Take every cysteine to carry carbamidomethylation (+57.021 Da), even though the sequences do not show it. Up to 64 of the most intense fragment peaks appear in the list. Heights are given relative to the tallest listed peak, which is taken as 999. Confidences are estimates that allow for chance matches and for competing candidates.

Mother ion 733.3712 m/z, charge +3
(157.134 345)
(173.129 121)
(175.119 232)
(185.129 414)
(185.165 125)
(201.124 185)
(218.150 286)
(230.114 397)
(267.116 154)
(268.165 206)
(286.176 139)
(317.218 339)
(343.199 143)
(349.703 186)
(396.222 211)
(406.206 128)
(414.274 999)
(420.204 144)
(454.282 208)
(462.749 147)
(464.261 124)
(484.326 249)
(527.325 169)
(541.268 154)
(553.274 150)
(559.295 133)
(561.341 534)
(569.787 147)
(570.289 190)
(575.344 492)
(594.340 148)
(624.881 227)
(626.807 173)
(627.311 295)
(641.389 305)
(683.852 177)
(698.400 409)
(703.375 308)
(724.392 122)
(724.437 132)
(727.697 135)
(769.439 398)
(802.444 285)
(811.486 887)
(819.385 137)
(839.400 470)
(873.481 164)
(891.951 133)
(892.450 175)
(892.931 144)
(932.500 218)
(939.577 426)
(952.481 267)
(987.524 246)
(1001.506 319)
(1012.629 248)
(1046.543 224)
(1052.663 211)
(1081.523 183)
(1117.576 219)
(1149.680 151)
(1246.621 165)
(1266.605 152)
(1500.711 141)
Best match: LSSQHSQALEANYAHFPGLK
Assignment confidence: 99%
Modifications: none
Measured neutral mass: 2197.092 Da
Order taken from the database: L1-S2, S3-Q4, S6-A8, G18-K20
Assigned peaks: {"y3": 317.22, "y4": 414.27, "y5": 561.34, "y6": 698.40, "y6++": 349.70, "y7": 769.44, "y8": 932.50, "y9": 1046.54, "y10": 1117.58, "y10++": 559.30, "y11": 1246.62, "y16++": 891.95, "b2": 201.12, "b5": 553.27, "b8": 839.40, "b8++": 420.20, "b9": 952.48, "b10": 1081.52, "b10++": 541.27, "b12": 1266.61, "b14": 1500.71, "b15++": 819.39, "b16++": 892.93, "a2": 173.13, "prec-NH3+++": 727.70, "int PGL": 268.17, "y16++ M+1": 892.45}
Looks chimeric with: ALTQLKPFIHVAK (2+), giving b2 185.13, y2 218.15, b3 286.18, y7 811.49, y8 939.58, y9 1052.66, b10 1149.68

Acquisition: The analysed material came from Myxococcus xanthus DK 1622. Protease for the digest: trypsin. The measurements were made on Q Exactive.